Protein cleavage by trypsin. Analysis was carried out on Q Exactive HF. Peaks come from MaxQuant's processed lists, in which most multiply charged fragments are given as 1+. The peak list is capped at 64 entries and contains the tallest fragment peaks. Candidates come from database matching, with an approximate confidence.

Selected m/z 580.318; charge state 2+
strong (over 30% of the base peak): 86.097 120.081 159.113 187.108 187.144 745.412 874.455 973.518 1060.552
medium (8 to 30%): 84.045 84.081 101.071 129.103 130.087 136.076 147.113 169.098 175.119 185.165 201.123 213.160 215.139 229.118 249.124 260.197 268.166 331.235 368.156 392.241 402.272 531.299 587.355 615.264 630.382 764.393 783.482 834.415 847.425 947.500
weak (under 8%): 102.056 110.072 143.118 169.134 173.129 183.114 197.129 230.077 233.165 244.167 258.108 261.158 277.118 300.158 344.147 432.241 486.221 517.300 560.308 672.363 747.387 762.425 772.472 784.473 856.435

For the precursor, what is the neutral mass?
The calculation (m/z − 1.00728) × 2 returns 1158.621 Da.

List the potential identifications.
1. VSVEDLDAALK (90%)

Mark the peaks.
y1 +K (147.113); y2 +L (260.197); y3 +A (331.235); y4 +A (402.272); y5 +D (517.300); y6 +L (630.382); y7 +D (745.412); y8 +E (874.455); y9 +V (973.518); y10 +S (1060.552); b2 +VS (187.108); y1-H2O (129.103); y1-NH3 (130.087); y8-H2O (856.435); b2-H2O (169.098); b3-H2O (268.166); a2 (159.113); internal VE-CO (201.123); internal VE (229.118); internal DAA (258.108); internal LDA (300.158); internal VED (344.147); Imm-E-H2O (84.045); Imm-K-NH3 (84.081); Imm-L/I (86.097); Imm-E (102.056)

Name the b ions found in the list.
b2.

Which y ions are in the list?
y1, y2, y3, y4, y5, y6, y7, y8, y9 and y10.

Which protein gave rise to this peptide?
Histidine biosynthesis trifunctional protein (SMACR_02870, A0A8S8ZWA6), residues 440 to 450.